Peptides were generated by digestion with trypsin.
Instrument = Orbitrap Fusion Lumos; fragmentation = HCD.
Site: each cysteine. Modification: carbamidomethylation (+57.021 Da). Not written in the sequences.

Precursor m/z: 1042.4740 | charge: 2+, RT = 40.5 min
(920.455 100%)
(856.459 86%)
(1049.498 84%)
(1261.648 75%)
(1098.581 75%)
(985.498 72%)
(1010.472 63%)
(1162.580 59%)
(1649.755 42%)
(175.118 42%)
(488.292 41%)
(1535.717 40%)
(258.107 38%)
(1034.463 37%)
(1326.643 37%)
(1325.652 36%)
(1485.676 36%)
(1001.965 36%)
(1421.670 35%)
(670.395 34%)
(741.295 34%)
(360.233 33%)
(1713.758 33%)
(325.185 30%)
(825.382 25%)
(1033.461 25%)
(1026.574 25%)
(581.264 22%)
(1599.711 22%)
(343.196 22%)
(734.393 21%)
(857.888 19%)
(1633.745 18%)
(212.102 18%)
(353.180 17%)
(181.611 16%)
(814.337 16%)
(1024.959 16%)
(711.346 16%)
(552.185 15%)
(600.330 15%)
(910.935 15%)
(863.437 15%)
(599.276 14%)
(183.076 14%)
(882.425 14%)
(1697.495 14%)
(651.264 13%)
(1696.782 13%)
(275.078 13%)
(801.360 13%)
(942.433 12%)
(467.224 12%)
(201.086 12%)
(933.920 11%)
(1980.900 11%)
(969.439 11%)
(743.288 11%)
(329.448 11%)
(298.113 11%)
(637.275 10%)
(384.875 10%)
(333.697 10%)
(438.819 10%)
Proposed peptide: EAGINNCYLEGEM(ox)VQGKR (very strong)
Formula: C85H138N26O31S2; Share of listed intensity explained: 74%; Bonds covered: 14 of 17; Observed mass: 2082.933 Da; Order not fixed by the main ion series: E1-A2, M13-V14, G16-K17
Peak labels:
920.455 y8
856.459 y8-CH4SO
1049.498 y9
1261.648 y11-CH4SO
1098.581 y10-CH4SO
985.498 y9-CH4SO
1010.472 precursor-CH4SO++
1162.580 y10
1649.755 y14-CH4SO
175.118 y1
488.292 y4
1535.717 y13-CH4SO
258.107 b3
1326.643 y11 isotope
1325.652 y11
1485.676 y12
1421.670 y12-CH4SO
670.395 y6-CH4SO
741.295 b7-H2O
360.233 y3
1713.758 y14
1033.461 precursor-H2O++
581.264 b6-H2O
1599.711 y13
734.393 y6
353.180 b4-H2O
552.185 internal-NNCY
863.437 y7
599.276 b6
183.076 b2-H2O
275.078 internal-NC
942.433 y16++
467.224 b5-H2O
201.086 b2
933.920 y16-NH3++
969.439 y17-NH3++